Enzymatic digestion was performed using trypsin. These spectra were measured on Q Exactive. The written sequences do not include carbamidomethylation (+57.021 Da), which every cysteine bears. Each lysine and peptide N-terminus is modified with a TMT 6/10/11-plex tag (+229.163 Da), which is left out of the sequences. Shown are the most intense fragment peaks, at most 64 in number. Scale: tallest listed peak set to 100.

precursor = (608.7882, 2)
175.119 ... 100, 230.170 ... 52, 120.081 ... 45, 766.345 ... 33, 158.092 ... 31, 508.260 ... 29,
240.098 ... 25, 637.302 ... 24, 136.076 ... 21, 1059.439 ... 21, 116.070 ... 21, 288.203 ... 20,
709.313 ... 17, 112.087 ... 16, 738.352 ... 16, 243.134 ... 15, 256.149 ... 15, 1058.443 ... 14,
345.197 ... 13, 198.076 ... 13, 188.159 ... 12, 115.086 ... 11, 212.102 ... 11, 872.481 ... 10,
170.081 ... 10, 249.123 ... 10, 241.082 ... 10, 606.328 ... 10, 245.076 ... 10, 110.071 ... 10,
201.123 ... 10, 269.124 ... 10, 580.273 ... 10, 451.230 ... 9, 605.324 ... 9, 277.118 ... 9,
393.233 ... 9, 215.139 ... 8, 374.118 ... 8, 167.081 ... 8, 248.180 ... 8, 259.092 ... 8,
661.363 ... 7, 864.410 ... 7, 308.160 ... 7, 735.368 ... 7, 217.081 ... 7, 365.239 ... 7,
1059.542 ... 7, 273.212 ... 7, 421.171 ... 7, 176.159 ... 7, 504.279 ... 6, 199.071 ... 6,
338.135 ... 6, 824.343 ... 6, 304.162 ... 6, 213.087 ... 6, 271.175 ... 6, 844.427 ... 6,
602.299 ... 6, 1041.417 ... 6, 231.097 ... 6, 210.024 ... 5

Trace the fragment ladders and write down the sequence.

Taking the precursor at m/z 608.7882 with its charge of 2+, we get a neutral mass of 1215.562 Da.

Reading the y ions from the C-terminus, with water plus a proton (19.018) as the start:
y1 175.119: +156.101 = R
y2 304.162: +129.043 = a mass that would fit E
y3 451.230: +147.068 = F
y4 580.273: +129.043 = E
y5 709.313: +129.040 = E
y6 824.343: +115.030 = D
Last y ion to whole peptide (MH+): 392.23 = Y with the terminal +229.16

b ladder, starting at 1.007 for a proton, read from the N-terminus:
b1 393.233: +392.226 = Y with the terminal +229.16
b2 508.260: +115.027 = D
b3 637.302: +129.042 = E
b4 766.345: +129.043 = E
The gap from the last b ion to the whole peptide (MH+, less water) is 432.21, which corresponds to a gap, left open

Sequence with mass gaps: YDEEF[129.043]R.

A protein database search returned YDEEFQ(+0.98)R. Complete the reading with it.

Q(+0.98) weighs 129.043, for the gap of 129.043.
The whole peptide comes to 1215.561 Da, against 1215.562 measured.

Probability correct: 0.99
Explained peaks: 112.087 [immonium R-NH3], 120.081 [immonium F], 136.076 [immonium Y], 158.092 [y1-NH3], 175.119 [y1], 230.170 [intact tag], 304.162 [y2], 365.239 [a1], 374.118 [internal DEE], 393.233 [b1], 451.230 [y3], 508.260 [b2], 580.273 [y4], 637.302 [b3], 709.313 [y5], 738.352 [a4], 766.345 [b4], 824.343 [y6]